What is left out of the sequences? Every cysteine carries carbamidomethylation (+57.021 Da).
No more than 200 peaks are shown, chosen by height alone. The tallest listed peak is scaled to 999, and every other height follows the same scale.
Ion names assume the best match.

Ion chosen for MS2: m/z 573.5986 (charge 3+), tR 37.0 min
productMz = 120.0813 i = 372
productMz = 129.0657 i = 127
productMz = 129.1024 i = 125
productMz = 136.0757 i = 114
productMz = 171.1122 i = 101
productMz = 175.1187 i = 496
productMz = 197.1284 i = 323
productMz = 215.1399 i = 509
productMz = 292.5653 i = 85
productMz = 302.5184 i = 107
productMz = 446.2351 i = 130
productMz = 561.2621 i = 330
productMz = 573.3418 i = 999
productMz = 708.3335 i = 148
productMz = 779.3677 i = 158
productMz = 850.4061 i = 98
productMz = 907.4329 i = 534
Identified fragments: y1 = 175.1187; y4 = 446.2351; y5 = 561.2621; y6 = 708.3335; y7 = 779.3677; y8 = 850.4061; y9 = 907.4329; a2 = 215.1399; internal GA = 129.0657; imm. F = 120.0813
Best hit: EIM[Oxidation]GDIHGAAFDAAER [probable]
Molecular formula: C72H111N21O26S | Precursor error: +0.6 ppm | Matched intensity: 61% | Bonds covered: 7 of 15 | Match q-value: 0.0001 | Neutral mass: 1717.774 Da | Order not shown by the fragments: E1-H7, A13-E15

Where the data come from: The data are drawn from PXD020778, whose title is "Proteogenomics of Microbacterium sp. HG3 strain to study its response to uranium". The biological source of the sample is Microbacterium sp. Recorded for this sample: strain: HG3. Digestion protease: trypsin. Which instrument? Q Exactive HF.